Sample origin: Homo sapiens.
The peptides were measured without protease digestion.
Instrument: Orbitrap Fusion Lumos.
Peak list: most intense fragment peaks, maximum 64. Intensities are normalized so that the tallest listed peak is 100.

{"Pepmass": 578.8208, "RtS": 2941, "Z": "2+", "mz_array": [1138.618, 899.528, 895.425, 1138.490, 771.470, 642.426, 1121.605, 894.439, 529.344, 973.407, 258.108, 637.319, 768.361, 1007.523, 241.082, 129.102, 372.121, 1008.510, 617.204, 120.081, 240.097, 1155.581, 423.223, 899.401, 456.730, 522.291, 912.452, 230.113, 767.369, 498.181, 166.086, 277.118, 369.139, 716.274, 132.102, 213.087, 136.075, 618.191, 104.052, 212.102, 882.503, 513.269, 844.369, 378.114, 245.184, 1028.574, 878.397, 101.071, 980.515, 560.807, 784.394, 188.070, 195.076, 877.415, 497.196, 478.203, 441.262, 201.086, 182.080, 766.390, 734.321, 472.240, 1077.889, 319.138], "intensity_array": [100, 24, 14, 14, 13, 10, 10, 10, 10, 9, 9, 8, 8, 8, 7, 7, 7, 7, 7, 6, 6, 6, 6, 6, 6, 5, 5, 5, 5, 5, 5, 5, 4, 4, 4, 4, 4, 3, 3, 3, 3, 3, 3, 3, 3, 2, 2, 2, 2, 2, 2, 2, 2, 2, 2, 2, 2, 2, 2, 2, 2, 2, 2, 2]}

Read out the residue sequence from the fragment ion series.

Precursor at m/z 578.8208 and 2+, hence neutral mass 1155.627 Da.

y fragments, read from the C-terminus, starting with one water and one proton (19.018):
y1 132.102: +113.084 = L/I
y2 245.184: +113.082 = L/I
y4 529.344: +284.160 = a gap consistent with Q + R
y5 642.426: +113.082 = L/I
y6 771.470: +129.044 = E
y7 899.528: +128.058 = Q
y8 1028.574: +129.046 = E
From the final y ion to the full peptide (MH+): 128.06 = Q

Beginning at a proton (1.007), read the b ions from the N-terminus:
b2 258.108: +257.101 = a gap consistent with A + W, or E + Q
b? 784.394: +526.286 = a stretch of undetermined residues
b? 912.452: +128.058 = Q
MH+ - H2O - last b ion: 226.17 = perhaps L/I + L/I

Given the precursor mass, the b ion at 784.394 and the y ion at 529.344 break bonds that are 156.10 apart: R

QEQELRQLL matches; calculated mass 1155.625 Da. The mass differences alone cannot distinguish L from I.

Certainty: 99%
Assigned peaks: a1 = 101.071, y1 = 132.102, a2 = 230.113, b2-18 = 240.097, b2-17 = 241.082, y2 = 245.184, b2 = 258.108, b3-17 = 369.139, y7-18^2 = 441.262, b7^2 = 456.730, b4-18 = 497.196, b4-17 = 498.181, b8^2 = 513.269, y4 = 529.344, y5 = 642.426, b6-18 = 766.390, b6-17 = 767.369, y6 = 771.470, b6 = 784.394, y7-17 = 882.503, b7-18 = 894.439, b7-17 = 895.425, y7 = 899.528, b7 = 912.452, b8-18 = 1007.523, b8-17 = 1008.510, y8 = 1028.574